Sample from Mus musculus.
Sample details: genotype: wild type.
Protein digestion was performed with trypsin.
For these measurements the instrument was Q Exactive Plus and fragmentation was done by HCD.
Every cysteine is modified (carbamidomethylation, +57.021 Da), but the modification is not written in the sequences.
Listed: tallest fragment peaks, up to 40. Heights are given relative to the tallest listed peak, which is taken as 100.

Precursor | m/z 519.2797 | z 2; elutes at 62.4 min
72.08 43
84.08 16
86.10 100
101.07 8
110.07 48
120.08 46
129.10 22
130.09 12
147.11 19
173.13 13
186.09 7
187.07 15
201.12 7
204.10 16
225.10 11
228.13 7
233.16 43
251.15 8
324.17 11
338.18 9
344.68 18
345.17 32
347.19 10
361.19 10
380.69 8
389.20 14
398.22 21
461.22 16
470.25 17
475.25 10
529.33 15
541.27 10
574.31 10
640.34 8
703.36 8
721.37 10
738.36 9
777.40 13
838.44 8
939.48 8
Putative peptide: FIHVSHLNA
Estimated confidence: almost certain
Modifications: none
Elemental formula: C48H72N14O12
Precursor mass error: -0.5 ppm
Bond coverage: 5 of 8
Source protein: NADH dehydrogenase [ubiquinone] 1 alpha subcomplex subunit 9, mitochondrial (Ndufa9, Q9DC69)
Residues: 164-172
Taxon: Mus musculus
Annotated peaks: y2 at 204.10; y5 at 541.27; y6 at 640.34; y7 at 777.40; y7++ at 389.20; b3 at 398.22; b6 at 721.37; b6++ at 361.19; y2-H2O at 186.09; y2-NH3 at 187.07; y7-NH3++ at 380.69; b6-H2O at 703.36; a2 at 233.16; internal SH at 225.10; internal LN at 228.13; internal IH at 251.15; internal HVS at 324.17; internal SHL at 338.18; internal HVSH at 461.22; imm(V) at 72.08; imm(L/I) at 86.10; imm(H) at 110.07; imm(F) at 120.08